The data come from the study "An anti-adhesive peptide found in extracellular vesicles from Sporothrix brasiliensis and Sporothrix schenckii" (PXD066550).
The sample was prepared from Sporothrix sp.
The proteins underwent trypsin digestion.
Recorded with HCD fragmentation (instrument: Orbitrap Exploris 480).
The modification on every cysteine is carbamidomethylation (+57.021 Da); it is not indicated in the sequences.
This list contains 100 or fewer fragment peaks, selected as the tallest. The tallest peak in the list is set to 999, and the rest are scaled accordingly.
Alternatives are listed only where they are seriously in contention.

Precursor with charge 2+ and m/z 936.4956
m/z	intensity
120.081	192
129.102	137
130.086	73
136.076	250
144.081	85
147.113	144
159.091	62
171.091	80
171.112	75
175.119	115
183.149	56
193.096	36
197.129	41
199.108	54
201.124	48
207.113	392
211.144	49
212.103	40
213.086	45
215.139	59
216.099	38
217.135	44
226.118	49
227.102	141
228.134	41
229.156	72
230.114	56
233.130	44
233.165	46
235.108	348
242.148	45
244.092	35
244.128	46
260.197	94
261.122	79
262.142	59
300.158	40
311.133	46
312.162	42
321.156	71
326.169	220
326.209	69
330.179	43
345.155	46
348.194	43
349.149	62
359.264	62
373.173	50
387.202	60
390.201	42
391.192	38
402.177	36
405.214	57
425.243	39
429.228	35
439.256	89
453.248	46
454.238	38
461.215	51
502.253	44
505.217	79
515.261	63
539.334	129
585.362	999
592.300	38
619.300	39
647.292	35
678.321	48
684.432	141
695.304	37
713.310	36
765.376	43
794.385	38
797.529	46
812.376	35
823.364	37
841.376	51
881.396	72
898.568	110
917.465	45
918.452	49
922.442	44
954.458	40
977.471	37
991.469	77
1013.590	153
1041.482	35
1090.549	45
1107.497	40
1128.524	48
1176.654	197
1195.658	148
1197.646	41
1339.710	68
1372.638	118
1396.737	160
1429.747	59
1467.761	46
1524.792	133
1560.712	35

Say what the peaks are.
120.081,immonium F
129.102,y1-H2O
130.086,y1-NH3
136.076,immonium Y
147.113,y1
171.112,internal-IG
197.129,internal-VP
199.108,internal-PE-CO
207.113,a2
215.139,internal-TL
227.102,internal-PE
235.108,b2
242.148,internal-IGA
260.197,y2
326.169,internal-VPE
330.179,b3-H2O
348.194,b3
349.149,internal-GAGY
359.264,y3
387.202,b4-H2O
405.214,b4
425.243,internal-VPEV
439.256,internal-LVPE
515.261,b6-H2O
585.362,y5
678.321,b7-H2O
684.432,y6
841.376,b8-H2O
898.568,y8
1013.590,y9
1176.654,y10
1339.710,y11
1396.737,y12
1467.761,y13
1524.792,y14

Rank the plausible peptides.
#1 SFIGAGYYDTLVPEVIK (prob. 99%)

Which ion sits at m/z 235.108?
The ion observed at m/z 235.108 is b2. It represents the first 2 residues (SF), charge 1+.

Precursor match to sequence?
m/z (calc) = 936.4931; error = +2.7 ppm.

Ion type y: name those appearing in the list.
y1, y2, y3, y5, y6, y8, y9, y10, y11, y12, y13 and y14.